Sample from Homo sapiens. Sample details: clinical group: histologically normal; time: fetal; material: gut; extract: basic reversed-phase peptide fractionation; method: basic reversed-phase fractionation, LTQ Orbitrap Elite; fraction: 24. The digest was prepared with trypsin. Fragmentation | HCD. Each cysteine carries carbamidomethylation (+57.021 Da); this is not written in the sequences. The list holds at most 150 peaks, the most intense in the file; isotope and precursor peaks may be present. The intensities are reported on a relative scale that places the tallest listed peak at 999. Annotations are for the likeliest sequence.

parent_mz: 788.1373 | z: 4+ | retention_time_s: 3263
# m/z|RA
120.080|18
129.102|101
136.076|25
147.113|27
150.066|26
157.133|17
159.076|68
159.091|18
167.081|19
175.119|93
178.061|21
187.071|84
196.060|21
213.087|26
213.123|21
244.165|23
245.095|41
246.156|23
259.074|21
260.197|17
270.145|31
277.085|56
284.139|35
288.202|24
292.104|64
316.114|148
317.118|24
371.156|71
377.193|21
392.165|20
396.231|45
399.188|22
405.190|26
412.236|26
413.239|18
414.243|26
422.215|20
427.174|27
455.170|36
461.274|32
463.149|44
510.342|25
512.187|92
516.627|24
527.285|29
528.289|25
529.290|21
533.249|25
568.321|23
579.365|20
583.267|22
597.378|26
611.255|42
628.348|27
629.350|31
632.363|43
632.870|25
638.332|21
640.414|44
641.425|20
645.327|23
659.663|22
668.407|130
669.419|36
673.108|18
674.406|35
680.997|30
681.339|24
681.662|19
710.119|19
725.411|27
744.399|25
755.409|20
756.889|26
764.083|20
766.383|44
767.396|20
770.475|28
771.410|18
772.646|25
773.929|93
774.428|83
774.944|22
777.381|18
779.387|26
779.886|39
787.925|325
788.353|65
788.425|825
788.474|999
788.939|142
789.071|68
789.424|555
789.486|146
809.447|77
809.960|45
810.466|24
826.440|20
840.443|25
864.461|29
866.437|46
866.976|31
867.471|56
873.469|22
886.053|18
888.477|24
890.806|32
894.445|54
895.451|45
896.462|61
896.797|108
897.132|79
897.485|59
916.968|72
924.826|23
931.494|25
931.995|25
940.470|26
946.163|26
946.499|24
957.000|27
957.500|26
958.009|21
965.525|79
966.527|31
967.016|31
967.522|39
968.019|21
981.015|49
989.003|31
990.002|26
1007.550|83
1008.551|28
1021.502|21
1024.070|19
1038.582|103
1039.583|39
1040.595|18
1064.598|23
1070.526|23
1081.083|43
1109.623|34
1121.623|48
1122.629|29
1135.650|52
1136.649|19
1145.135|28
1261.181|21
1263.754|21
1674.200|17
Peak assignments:
ion	m/z
b3	316.114
y23^3 isotope	896.797
y1	175.119
y12^2	773.929
b2	187.071
y12^2 isotope	774.428
y23^3 2nd isotope	897.132
y13^2	809.447
a2	159.076
y23^3	896.462
y7	894.445
y7 isotope	895.451
y6	766.383
b4	463.149
y10^2	632.363
y16^2 isotope	967.522
internal PAT	270.145
y16^2	967.016
internal PATEK	527.285
y11^2	725.411
internal PWK	412.236
y15^2	931.494
y10^2 isotope	632.870
y21^3	840.443
y15^2 isotope	931.995
b3 isotope	317.118
y9^2	568.321
internal PATE	399.188
y16^2 2nd isotope	968.019
y5	638.332
Imm-W	159.091
Imm-F	120.080
Call: DAEM(+15.99)PATEKDLAEDAPWKKIQQNTFTR
ID confidence: very high, 99%
Alternative assignments: none in contention
Explained intensity: 19%
Backbone bonds with an ion: 15 of 26